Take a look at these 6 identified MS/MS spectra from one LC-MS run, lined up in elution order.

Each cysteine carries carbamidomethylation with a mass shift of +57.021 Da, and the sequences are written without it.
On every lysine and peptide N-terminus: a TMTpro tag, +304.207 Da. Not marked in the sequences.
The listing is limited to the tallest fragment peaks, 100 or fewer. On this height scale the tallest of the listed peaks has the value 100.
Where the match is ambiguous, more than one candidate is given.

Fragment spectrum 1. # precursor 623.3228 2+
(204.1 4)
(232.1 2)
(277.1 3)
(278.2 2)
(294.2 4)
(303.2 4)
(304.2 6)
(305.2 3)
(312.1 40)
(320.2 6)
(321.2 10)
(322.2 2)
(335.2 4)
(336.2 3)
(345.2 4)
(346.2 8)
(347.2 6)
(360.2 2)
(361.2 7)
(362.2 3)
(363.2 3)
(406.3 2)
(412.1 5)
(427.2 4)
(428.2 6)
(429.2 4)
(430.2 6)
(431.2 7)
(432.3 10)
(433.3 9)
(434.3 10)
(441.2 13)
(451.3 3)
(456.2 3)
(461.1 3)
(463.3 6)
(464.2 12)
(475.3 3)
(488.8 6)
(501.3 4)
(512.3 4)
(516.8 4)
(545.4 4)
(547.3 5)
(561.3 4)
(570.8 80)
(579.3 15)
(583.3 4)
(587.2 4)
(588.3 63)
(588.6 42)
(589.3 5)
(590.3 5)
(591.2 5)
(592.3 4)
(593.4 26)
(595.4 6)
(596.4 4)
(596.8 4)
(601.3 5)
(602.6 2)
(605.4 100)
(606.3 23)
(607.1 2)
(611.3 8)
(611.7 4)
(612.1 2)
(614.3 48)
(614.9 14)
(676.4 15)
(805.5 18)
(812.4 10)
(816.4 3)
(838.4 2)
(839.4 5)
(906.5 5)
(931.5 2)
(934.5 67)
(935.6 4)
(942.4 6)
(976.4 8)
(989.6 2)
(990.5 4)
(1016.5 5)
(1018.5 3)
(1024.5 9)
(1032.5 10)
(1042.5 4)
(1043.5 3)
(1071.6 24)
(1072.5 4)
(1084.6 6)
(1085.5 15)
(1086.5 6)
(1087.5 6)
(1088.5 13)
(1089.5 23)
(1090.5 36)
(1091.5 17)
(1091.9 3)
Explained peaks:
mz,ion
312.1,y2
441.2,y3
812.4,y6
434.3,b1
547.3,b2
676.4,b3
805.5,b4
934.5,b5
1071.6,b6
294.2,y2-H2O
406.3,a1
906.5,a5
614.3,parent-H2O^2
935.6,b5+i
1072.5,b6+i
Best hit: ELEEEHR - 95%
Source protein: Malonyl CoA-acyl carrier protein transacylase (KY5_2299c, A0A291Q757)
Precursor neutral mass: 1244.631 Da
Residues whose order the peaks leave open: none

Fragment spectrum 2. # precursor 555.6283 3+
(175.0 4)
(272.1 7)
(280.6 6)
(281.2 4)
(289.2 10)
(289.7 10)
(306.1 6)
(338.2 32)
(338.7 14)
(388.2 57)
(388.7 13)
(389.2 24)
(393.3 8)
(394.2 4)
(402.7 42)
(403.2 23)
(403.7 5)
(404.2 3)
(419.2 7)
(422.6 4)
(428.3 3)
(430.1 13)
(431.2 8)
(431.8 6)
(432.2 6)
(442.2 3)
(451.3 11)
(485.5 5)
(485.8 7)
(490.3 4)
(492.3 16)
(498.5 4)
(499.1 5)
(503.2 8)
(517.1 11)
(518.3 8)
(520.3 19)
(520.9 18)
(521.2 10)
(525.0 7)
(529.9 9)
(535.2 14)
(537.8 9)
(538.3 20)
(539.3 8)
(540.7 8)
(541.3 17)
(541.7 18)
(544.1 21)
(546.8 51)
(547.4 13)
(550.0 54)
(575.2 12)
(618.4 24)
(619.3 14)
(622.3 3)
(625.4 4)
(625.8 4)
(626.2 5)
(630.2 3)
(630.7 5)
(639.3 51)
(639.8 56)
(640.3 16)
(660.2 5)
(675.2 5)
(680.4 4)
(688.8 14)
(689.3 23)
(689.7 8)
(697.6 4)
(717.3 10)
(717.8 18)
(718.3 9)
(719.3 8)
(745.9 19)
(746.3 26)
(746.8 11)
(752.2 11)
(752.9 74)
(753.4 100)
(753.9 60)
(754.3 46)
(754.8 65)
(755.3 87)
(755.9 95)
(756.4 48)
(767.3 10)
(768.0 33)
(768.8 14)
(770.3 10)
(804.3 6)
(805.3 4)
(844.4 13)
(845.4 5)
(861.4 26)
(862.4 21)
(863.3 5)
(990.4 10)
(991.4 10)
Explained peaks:
mz,ion
175.0,y1
289.2,y3
388.2,y4
517.1,y5
618.4,y6
990.4,y9
338.2,b3^2
639.8,b8^2
688.8,b9^2
717.8,b10^2
746.3,b11^2
402.7,y7^2 or b4^2
844.4,b5-NH3 or y8-NH3
861.4,y8 or b5
550.0,parent-H2O^3
Best hit: VRDEGWTEVGGR - 99%
Source protein: Phenazine biosynthesis protein PhzF like (KY5_0212, A0A291Q0I2)
Precursor neutral mass: 1663.863 Da
Residues whose order the peaks leave open: V1-D3, E4-W6

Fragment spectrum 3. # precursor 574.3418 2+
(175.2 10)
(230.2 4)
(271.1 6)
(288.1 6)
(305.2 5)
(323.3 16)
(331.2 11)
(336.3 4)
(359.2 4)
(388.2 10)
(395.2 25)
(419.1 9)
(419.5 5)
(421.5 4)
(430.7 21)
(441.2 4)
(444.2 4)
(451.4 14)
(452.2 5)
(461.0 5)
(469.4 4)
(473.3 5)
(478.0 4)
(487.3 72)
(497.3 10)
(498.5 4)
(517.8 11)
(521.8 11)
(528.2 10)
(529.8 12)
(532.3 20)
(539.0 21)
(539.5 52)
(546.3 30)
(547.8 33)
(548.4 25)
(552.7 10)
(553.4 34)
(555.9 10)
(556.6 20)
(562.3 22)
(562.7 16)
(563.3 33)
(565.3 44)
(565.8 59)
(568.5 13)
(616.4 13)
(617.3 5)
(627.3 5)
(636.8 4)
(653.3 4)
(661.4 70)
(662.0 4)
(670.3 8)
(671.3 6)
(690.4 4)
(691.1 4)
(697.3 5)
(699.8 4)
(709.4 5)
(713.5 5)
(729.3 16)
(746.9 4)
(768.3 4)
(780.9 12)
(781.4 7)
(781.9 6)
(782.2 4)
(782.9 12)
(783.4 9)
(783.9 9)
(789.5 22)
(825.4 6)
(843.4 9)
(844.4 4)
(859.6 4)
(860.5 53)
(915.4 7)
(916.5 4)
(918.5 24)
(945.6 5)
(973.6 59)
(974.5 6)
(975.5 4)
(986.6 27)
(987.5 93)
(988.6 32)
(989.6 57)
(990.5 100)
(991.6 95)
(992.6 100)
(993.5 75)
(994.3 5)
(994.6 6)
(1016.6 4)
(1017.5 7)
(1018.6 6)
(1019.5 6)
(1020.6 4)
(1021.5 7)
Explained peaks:
mz,ion
175.2,y1
288.1,y2
359.2,y3
487.3,y4
616.4,y5
729.3,y6
532.3,b2
661.4,b3
789.5,b4
860.5,b5
973.6,b6
843.4,b5-NH3
945.6,a6
565.3,parent-H2O^2
617.3,y5+i
844.4,b5-NH3+i
974.5,b6+i
Best hit: NIEQAIR - 99%
Source protein: Ribosome-recycling factor (frr, A0A291QH91)
Precursor neutral mass: 1146.669 Da
Residues whose order the peaks leave open: none

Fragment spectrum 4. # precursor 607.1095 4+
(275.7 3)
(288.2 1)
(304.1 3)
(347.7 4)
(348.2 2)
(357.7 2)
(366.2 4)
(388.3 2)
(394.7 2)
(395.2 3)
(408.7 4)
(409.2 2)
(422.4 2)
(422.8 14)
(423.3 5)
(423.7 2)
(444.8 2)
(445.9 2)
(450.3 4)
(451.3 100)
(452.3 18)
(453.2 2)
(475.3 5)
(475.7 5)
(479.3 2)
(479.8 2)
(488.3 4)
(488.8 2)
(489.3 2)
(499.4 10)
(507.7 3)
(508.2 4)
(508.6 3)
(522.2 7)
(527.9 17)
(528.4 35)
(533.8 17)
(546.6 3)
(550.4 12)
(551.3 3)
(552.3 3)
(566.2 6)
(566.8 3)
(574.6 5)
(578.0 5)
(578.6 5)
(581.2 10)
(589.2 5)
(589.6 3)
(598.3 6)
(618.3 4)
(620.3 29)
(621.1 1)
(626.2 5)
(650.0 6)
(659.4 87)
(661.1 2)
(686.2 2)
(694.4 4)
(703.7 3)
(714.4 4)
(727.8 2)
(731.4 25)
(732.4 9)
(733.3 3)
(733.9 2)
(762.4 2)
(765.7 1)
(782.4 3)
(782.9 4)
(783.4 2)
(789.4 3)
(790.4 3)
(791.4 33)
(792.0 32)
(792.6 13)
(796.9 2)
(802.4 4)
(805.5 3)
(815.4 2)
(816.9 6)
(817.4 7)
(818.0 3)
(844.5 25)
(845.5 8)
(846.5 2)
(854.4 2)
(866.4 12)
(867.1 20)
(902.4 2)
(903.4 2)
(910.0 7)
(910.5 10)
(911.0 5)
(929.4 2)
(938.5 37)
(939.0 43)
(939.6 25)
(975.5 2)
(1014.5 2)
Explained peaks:
mz,ion
451.3,y1
550.4,y2
694.4,y4
791.4,y12^2
618.3,b3
731.4,b4
844.5,b5
422.8,b5^2
866.4,b13^2
910.5,b14^2
939.0,b15^2
527.9,b7^2 or y12^3
452.3,y1+i
551.3,y2+i
732.4,b4+i
845.5,b5+i
Best hit: TPDLIPLCHPLAVSGVK - 99%
Source protein: Cyclic pyranopterin monophosphate synthase (moaC, A0A291Q9M5)
Precursor neutral mass: 2424.409 Da
Residues whose order the peaks leave open: T1-D3, P6-V13

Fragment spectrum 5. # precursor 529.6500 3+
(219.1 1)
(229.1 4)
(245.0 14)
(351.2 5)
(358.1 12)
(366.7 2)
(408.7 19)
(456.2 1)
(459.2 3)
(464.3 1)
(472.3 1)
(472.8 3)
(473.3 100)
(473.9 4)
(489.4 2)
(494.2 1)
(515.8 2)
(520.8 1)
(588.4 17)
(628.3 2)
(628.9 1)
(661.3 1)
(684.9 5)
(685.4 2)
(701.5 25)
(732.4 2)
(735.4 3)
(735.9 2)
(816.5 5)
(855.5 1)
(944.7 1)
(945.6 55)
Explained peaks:
mz,ion
855.5,y8
732.4,b5
366.7,b5^2
684.9,b11^2
735.4,b12^2
Best hit: ALDGAPLEALITV - 90%
Source protein: Adenine phosphoribosyltransferase (apt, A0A291Q492)
Precursor neutral mass: 1585.928 Da
Residues whose order the peaks leave open: A1-A5, P6-I11

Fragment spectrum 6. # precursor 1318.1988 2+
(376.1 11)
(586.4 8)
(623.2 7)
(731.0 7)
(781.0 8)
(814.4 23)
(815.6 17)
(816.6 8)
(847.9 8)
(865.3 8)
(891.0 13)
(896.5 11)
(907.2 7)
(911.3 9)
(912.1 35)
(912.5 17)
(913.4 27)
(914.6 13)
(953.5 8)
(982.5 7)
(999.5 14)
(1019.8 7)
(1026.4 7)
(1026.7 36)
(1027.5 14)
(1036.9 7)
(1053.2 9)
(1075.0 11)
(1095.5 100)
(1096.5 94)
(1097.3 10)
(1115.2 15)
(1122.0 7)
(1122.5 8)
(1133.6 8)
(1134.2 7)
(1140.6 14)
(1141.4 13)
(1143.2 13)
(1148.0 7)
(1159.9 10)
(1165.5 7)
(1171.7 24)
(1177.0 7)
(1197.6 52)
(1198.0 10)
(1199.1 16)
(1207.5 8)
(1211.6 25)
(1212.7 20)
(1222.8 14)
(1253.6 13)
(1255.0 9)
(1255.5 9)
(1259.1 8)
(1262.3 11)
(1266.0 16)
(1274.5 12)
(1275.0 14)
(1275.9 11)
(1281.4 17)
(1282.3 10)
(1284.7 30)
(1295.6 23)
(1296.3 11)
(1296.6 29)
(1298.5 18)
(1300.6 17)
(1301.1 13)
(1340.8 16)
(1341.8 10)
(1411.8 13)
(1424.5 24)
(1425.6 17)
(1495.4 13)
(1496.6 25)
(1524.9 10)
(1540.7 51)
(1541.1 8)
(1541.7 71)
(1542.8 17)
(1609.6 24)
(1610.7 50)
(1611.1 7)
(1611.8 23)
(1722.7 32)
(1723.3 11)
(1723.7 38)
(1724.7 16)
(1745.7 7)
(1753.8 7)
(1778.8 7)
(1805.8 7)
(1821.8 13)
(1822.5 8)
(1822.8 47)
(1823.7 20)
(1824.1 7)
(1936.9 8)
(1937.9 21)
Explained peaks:
mz,ion
911.3,y7
1095.5,y9
1295.6,y11
1424.5,y12
1495.4,y13
1609.6,y14
1722.7,y15
1821.8,y16
1936.9,y17
376.1,b1
586.4,b3
814.4,b5
913.4,b6
1026.7,b7
1140.6,b8
1211.6,b9
1340.8,b10
1411.8,b11
1540.7,b12
1207.5,y10-NH3
1122.5,b8-H2O
1778.8,b15-NH3
914.6,b6+i
1027.5,b7+i
1212.7,b9+i
1341.8,b10+i
1425.6,y12+i
Best hit: APLLDVLNAEAEPSAEELFFR - 99%
Source protein: Uncharacterized protein (KY5_4965, A0A291QEV2)
Precursor neutral mass: 2634.383 Da
Residues whose order the peaks leave open: P2-L3, P13-S14, A15-R21

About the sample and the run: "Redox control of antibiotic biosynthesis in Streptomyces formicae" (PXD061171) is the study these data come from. The sample under study is from Streptomyces formicae. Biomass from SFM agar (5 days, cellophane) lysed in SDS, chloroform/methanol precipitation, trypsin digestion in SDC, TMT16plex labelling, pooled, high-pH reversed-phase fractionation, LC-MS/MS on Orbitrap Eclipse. Proteolysis: trypsin. MS instrument: Orbitrap Eclipse | fragmentation: CID. MS2 resolution: low (0.5 m/z tolerance).